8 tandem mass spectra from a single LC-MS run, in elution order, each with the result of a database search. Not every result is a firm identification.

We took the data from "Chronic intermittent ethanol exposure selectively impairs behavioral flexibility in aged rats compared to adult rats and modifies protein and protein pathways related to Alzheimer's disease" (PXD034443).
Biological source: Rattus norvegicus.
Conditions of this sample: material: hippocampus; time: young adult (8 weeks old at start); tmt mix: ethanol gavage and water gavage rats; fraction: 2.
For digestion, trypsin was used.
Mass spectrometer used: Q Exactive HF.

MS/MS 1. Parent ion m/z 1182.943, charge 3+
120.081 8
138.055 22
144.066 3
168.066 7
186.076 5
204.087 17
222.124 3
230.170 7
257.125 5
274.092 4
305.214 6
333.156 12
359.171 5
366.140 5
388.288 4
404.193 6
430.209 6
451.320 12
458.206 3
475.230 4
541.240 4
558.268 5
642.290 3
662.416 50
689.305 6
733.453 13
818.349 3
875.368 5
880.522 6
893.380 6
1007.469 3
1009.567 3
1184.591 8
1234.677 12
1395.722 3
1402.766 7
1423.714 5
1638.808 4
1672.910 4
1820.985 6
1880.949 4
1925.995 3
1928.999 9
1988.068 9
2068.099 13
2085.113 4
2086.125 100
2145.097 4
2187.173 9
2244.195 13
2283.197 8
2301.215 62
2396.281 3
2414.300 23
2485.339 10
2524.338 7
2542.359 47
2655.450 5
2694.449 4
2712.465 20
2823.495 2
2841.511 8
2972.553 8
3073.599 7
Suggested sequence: FGQAATMEGIGAIGGTPPAFNRPAPGAEFAPNK(+304.21) (90%)
Chemical formula: C153[13C]7H245N41[15N]2O46S; Calculated mass: 3545.8050 Da; Explained intensity: 34%; Order taken from the database: F1-Q3, T6-G9, I10-T16, P18-F20, N21-R22, P23-A24, P25-A27, P31-N32
Peaks accounted for:
120.081 8 imm. F
138.055 22 ?
144.066 3 ?
168.066 7 ?
186.076 5 ?
204.087 17 ?
222.124 3 ?
230.170 7 ?
257.125 5 int GQA
274.092 4 ?
305.214 6 intact tag
333.156 12 b3
359.171 5 ?
366.140 5 ?
388.288 4 ?
404.193 6 b4
430.209 6 int PAFN
451.320 12 y1
458.206 3 b5-NH3
475.230 4 b5
541.240 4 ?
558.268 5 b6-H2O
642.290 3 ?
662.416 50 y3
689.305 6 b7-H2O
733.453 13 y4
818.349 3 b8-H2O
875.368 5 b9-H2O
880.522 6 y5
893.380 6 b9
1007.469 3 ?
1009.567 3 y6
1184.591 8 ?
1234.677 12 y9
1395.722 3 ?
1402.766 7 y11
1423.714 5 ?
1638.808 4 b18-H2O
1672.910 4 y13
1820.985 6 ?
1880.949 4 ?
1925.995 3 ?
1928.999 9 ?
1988.068 9 y16
2068.099 13 y17-NH3
2085.113 4 y17
2086.125 100 ?
2145.097 4 ?
2187.173 9 ?
2244.195 13 ?
2283.197 8 y20-NH3
2301.215 62 ?
2396.281 3 y21-NH3
2414.300 23 ?
2485.339 10 ?
2524.338 7 y23-NH3
2542.359 47 ?
2655.450 5 ?
2694.449 4 y25-NH3
2712.465 20 ?
2823.495 2 y26-NH3
2841.511 8 ?
2972.553 8 ?
3073.599 7 ?

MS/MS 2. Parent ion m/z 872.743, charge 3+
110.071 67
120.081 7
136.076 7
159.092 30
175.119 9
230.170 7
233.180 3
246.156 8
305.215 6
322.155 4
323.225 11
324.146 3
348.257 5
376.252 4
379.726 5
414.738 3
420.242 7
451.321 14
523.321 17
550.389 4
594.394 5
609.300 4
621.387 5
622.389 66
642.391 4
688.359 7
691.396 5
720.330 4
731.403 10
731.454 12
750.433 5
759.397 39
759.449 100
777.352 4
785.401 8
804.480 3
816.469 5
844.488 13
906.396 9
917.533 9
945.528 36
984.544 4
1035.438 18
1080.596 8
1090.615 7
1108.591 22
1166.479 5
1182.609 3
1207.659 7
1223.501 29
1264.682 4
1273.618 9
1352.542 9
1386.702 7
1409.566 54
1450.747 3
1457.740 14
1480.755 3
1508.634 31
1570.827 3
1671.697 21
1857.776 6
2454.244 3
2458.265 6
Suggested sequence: (+304.21)-AFVHWYVGEGMEEGE(-18.01)FSEAR (75%) or (+304.21)-AFVHWYVGEGMEEGEFS(-18.01)EAR (10%) or something else (15%)
Same sequence; the site is what is uncertain.
Peaks accounted for under the best match:
110.071 67 imm. H
120.081 7 imm. F
136.076 7 imm. Y
159.092 30 imm. W
175.119 9 y1
230.170 7 ?
233.180 3 ?
246.156 8 y2
305.215 6 intact tag
322.155 4 ?
323.225 11 ?
324.146 3 int HW
348.257 5 a1
376.252 4 b1
379.726 5 ?
414.738 3 ?
420.242 7 ?
451.321 14 ?
523.321 17 b2
550.389 4 ?
594.394 5 a3
609.300 4 y5
621.387 5 ?
622.389 66 b3
642.391 4 ?
688.359 7 b9-H2O 2+
691.396 5 ?
720.330 4 y6
731.403 10 ?
731.454 12 a4
750.433 5 ?
759.397 39 ?
759.449 100 b4
777.352 4 y7
785.401 8 ?
804.480 3 ?
816.469 5 ?
844.488 13 ?
906.396 9 y8
917.533 9 a5
945.528 36 b5
984.544 4 ?
1035.438 18 y9
1080.596 8 a6
1090.615 7 ?
1108.591 22 b6
1166.479 5 y10
1182.609 3 ?
1207.659 7 b7
1223.501 29 y11
1264.682 4 b8
1273.618 9 ?
1352.542 9 y12
1386.702 7 ?
1409.566 54 y13
1450.747 3 b10
1457.740 14 ?
1480.755 3 ?
1508.634 31 y14
1570.827 3 ?
1671.697 21 y15
1857.776 6 y16
2454.244 3 ?
2458.265 6 ?

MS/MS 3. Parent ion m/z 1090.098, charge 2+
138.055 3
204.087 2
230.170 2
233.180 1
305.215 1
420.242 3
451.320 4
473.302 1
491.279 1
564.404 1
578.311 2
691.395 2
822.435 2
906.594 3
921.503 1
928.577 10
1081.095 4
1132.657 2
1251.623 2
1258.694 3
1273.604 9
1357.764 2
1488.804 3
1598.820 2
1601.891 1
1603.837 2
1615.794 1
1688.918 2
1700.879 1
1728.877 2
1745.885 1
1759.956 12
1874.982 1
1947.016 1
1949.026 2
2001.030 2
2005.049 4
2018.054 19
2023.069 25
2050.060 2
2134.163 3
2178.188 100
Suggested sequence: (+304.21)-DASLMVTNDGATILK(+304.21) with a sodium ion in place of a proton (+21.982 Da); the site is not settled (90%)
Protein: T-complex protein 1 subunit beta (Cct2, Q5XIM9)
Peaks accounted for:
138.055 3 ?
204.087 2 ?
230.170 2 ?
233.180 1 ?
305.215 1 intact tag
420.242 3 b1
451.320 4 y1
473.302 1 ?
491.279 1 b2
564.404 1 y2
578.311 2 b3
691.395 2 b4
822.435 2 b5
906.594 3 y6
921.503 1 b6
928.577 10 ?
1081.095 4 prec-H2O 2+
1132.657 2 ?
1251.623 2 ?
1258.694 3 y9
1273.604 9 b9
1357.764 2 y10
1488.804 3 y11
1598.820 2 ?
1601.891 1 y12
1603.837 2 ?
1615.794 1 b13
1688.918 2 y13
1700.879 1 a14
1728.877 2 b14
1745.885 1 ?
1759.956 12 y14
1874.982 1 ?
1947.016 1 ?
1949.026 2 ?
2001.030 2 ?
2005.049 4 ?
2018.054 19 ?
2023.069 25 ?
2050.060 2 ?
2134.163 3 ?
2178.188 100 ?

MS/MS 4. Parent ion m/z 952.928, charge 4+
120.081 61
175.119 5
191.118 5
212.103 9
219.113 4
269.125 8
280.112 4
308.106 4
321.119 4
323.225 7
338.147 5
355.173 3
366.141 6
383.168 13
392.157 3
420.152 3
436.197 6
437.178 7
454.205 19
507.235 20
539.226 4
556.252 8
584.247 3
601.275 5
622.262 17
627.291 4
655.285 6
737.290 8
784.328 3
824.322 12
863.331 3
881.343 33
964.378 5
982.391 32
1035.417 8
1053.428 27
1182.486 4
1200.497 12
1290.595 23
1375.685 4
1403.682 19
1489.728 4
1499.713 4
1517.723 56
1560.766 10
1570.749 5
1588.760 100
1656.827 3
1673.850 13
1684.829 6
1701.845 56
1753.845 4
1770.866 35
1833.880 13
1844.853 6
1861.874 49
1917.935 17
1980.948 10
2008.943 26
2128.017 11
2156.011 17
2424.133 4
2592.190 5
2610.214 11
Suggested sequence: (+304.21)-Q(-17.03)TFTGHESDINAIC(+57.02)FFPNGNAFATGSDDATC(+57.02)R (60%) or (+304.21)-QTFTGHESDIN(-17.03)AIC(+57.02)FFPNGNAFATGSDDATC(+57.02)R (5%) or something else (35%)
Same sequence; the site is what is uncertain.
Peaks accounted for under the best match:
120.081 61 imm. F
175.119 5 y1
191.118 5 int AF-CO
212.103 9 int PN
219.113 4 int AF
269.125 8 int PNG
280.112 4 int C(+57.02)F-CO
308.106 4 int C(+57.02)F
321.119 4 ?
323.225 7 ?
338.147 5 ?
355.173 3 ?
366.141 6 ?
383.168 13 int PNGN
392.157 3 ?
420.152 3 ?
436.197 6 y3
437.178 7 ?
454.205 19 int PNGNA
507.235 20 y4
539.226 4 ?
556.252 8 ?
584.247 3 ?
601.275 5 int PNGNAF
622.262 17 y5
627.291 4 ?
655.285 6 ?
737.290 8 y6
784.328 3 ?
824.322 12 y7
863.331 3 y8-H2O
881.343 33 y8
964.378 5 y9-H2O
982.391 32 y9
1035.417 8 y10-H2O
1053.428 27 y10
1182.486 4 y11-H2O
1200.497 12 y11
1290.595 23 b9
1375.685 4 a10
1403.682 19 b10
1489.728 4 a11
1499.713 4 b11-H2O
1517.723 56 b11
1560.766 10 a12
1570.749 5 b12-H2O
1588.760 100 b12
1656.827 3 ?
1673.850 13 a13
1684.829 6 b13-NH3
1701.845 56 b13
1753.845 4 ?
1770.866 35 ?
1833.880 13 a14
1844.853 6 b14-NH3
1861.874 49 b14
1917.935 17 ?
1980.948 10 a15
2008.943 26 b15
2128.017 11 a16
2156.011 17 b16
2424.133 4 b19
2592.190 5 b21-NH3
2610.214 11 ?

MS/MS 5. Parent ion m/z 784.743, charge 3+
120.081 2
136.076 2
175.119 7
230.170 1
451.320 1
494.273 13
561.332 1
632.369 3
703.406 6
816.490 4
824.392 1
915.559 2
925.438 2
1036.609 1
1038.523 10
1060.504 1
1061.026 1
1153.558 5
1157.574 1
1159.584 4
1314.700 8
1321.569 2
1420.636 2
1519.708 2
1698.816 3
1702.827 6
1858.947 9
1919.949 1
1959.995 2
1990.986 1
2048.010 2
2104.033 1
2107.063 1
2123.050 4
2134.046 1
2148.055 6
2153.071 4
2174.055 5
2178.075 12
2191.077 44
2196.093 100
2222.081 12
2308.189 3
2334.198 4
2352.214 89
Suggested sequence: unknown

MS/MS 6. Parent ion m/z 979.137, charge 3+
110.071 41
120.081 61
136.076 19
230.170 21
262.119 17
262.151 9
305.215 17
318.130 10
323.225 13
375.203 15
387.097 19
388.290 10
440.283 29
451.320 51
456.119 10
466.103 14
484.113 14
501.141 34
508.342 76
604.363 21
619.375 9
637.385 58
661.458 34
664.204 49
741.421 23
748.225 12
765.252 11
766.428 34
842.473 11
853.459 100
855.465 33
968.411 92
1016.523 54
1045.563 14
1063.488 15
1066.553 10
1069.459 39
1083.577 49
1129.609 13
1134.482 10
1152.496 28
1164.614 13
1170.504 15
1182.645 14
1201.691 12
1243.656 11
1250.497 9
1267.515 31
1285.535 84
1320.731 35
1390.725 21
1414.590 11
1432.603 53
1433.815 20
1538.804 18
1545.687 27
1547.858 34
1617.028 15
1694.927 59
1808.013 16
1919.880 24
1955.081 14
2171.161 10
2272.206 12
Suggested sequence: (+304.21)-C(+57.02)N(-17.03)ENYTTDFIFNLYSEEGK(+304.21) (35%) or (+304.21)-C(+57.02)NEN(-17.03)YTTDFIFNLYSEEGK(+304.21) (35%) or something else (30%)
Same sequence; the site is what is uncertain.
Peaks accounted for under the best match:
110.071 41 ?
120.081 61 imm. F
136.076 19 imm. Y
230.170 21 ?
262.119 17 int FN
262.151 9 ?
305.215 17 intact tag
318.130 10 int TTD
323.225 13 ?
375.203 15 y4-NH3 2+
387.097 19 ?
388.290 10 ?
440.283 29 ?
451.320 51 y1
456.119 10 ?
466.103 14 ?
484.113 14 ?
501.141 34 ?
508.342 76 y2
604.363 21 ?
619.375 9 y3-H2O
637.385 58 y3
661.458 34 ?
664.204 49 ?
741.421 23 ?
748.225 12 ?
765.252 11 ?
766.428 34 y4
842.473 11 ?
853.459 100 y5
855.465 33 ?
968.411 92 b5
1016.523 54 y6
1045.563 14 ?
1063.488 15 ?
1066.553 10 ?
1069.459 39 b6
1083.577 49 ?
1129.609 13 y7
1134.482 10 ?
1152.496 28 b7-H2O
1164.614 13 ?
1170.504 15 b7
1182.645 14 ?
1201.691 12 ?
1243.656 11 y8
1250.497 9 ?
1267.515 31 b8-H2O
1285.535 84 b8
1320.731 35 ?
1390.725 21 y9
1414.590 11 b9-H2O
1432.603 53 b9
1433.815 20 ?
1538.804 18 ?
1545.687 27 b10
1547.858 34 ?
1617.028 15 ?
1694.927 59 ?
1808.013 16 ?
1919.880 24 b13
1955.081 14 ?
2171.161 10 ?
2272.206 12 ?

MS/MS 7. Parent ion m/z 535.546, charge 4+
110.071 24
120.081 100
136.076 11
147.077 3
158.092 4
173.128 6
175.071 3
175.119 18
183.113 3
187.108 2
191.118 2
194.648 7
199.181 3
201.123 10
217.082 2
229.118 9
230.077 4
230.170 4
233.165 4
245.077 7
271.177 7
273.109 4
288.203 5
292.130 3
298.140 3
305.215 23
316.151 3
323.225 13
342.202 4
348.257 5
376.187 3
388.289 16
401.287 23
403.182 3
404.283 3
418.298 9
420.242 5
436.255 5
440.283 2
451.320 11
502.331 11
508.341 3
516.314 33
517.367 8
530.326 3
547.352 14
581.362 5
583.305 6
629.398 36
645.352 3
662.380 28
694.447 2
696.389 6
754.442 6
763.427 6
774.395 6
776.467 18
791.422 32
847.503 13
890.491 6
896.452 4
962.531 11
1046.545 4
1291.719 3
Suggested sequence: K(+304.21)NDEVSSLDAFLDLIR (50%) or (+304.21)-KNDEVSSLDAFLDLIR (45%)
Same sequence; the site is what is uncertain.
Peaks accounted for under the best match:
110.071 24 ?
120.081 100 imm. F
136.076 11 ?
147.077 3 int SS-CO
158.092 4 y1-NH3
173.128 6 int SL-CO
175.071 3 int SS
175.119 18 y1
183.113 3 int SL-H2O
187.108 2 int VS
191.118 2 ?
194.648 7 ?
199.181 3 ?
201.123 10 int SL
217.082 2 int DE-CO
229.118 9 int EV
230.077 4 int ND
230.170 4 ?
233.165 4 ?
245.077 7 int DE
271.177 7 y2-NH3
273.109 4 ?
288.203 5 y2
292.130 3 ?
298.140 3 int EVS-H2O
305.215 23 intact tag
316.151 3 int EVS
323.225 13 ?
342.202 4 int LDL
348.257 5 ?
376.187 3 int FLD
388.289 16 ?
401.287 23 y3
403.182 3 int EVSS
404.283 3 ?
418.298 9 ?
420.242 5 ?
436.255 5 ?
440.283 2 ?
451.320 11 ?
502.331 11 ?
508.341 3 ?
516.314 33 y4
517.367 8 ?
530.326 3 b2-NH3
547.352 14 b2
581.362 5 ?
583.305 6 ?
629.398 36 y5
645.352 3 b3-NH3
662.380 28 b3
694.447 2 ?
696.389 6 ?
754.442 6 ?
763.427 6 a4
774.395 6 b4-NH3
776.467 18 y6
791.422 32 b4
847.503 13 y7
890.491 6 b5
896.452 4 ?
962.531 11 y8
1046.545 4 b7-H2O
1291.719 3 ?

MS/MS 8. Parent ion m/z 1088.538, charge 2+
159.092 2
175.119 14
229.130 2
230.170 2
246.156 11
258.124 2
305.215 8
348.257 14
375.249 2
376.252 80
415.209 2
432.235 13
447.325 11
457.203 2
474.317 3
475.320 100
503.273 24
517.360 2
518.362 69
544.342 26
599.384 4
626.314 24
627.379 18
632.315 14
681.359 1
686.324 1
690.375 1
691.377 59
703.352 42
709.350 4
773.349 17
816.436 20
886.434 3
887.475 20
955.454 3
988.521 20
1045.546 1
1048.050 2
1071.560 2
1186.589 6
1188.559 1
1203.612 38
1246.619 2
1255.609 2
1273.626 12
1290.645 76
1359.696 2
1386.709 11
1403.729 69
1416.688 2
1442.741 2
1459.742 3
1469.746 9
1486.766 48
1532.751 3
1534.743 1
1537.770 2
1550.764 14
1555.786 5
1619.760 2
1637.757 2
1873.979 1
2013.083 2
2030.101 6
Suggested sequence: (+304.21)-AVC(+47.98)M(+15.99)LSNTTAIAEAWAR (90%)
Chemical formula: C85[13C]7H151N23[15N]2O31S2; Calculated mass: 2175.0625 Da; Explained intensity: 76%; Order taken from the database: N7-T8
Peaks accounted for:
159.092 2 imm. W
175.119 14 y1
229.130 2 y2-NH3
230.170 2 ?
246.156 11 y2
258.124 2 int AW
305.215 8 intact tag
348.257 14 a1
375.249 2 ?
376.252 80 b1
415.209 2 y3-NH3
432.235 13 y3
447.325 11 a2
457.203 2 ?
474.317 3 ?
475.320 100 b2
503.273 24 y4
517.360 2 ?
518.362 69 ?
544.342 26 ?
599.384 4 ?
626.314 24 b3
627.379 18 ?
632.315 14 y5
681.359 1 ?
686.324 1 y6-NH3
690.375 1 ?
691.377 59 ?
703.352 42 y6
709.350 4 b4-CH4SO
773.349 17 b4
816.436 20 y7
886.434 3 b5
887.475 20 y8
955.454 3 b6-H2O
988.521 20 y9
1045.546 1 ?
1048.050 2 ?
1071.560 2 y10-H2O
1186.589 6 y11-NH3
1188.559 1 b8
1203.612 38 y11
1246.619 2 ?
1255.609 2 ?
1273.626 12 y12-NH3
1290.645 76 y12
1359.696 2 ?
1386.709 11 y13-NH3
1403.729 69 y13
1416.688 2 ?
1442.741 2 ?
1459.742 3 ?
1469.746 9 ?
1486.766 48 y14-CH4SO
1532.751 3 y14-H2O
1534.743 1 ?
1537.770 2 ?
1550.764 14 y14
1555.786 5 ?
1619.760 2 ?
1637.757 2 y15-CH4SO
1873.979 1 ?
2013.083 2 ?
2030.101 6 ?